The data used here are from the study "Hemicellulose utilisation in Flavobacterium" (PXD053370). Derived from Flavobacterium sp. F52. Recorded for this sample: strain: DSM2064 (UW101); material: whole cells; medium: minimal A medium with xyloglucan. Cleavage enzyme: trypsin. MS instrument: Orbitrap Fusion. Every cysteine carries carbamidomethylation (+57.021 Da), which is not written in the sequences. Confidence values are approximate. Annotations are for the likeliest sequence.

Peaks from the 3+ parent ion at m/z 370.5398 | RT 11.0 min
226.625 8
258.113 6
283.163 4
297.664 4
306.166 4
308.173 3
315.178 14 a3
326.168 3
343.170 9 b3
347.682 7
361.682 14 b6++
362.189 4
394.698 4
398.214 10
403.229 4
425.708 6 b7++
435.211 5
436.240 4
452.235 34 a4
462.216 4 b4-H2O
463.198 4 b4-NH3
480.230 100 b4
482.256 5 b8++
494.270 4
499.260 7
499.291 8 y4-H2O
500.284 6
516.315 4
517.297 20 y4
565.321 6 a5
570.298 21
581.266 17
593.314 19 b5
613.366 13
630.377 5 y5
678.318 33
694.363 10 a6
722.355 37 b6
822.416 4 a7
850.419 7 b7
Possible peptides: {"GREHIEQLK": "99%"}
Modifications: none | Elemental formula: C47H80N16O15 | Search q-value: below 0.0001 | Order not fixed by the main ion series: G1-E3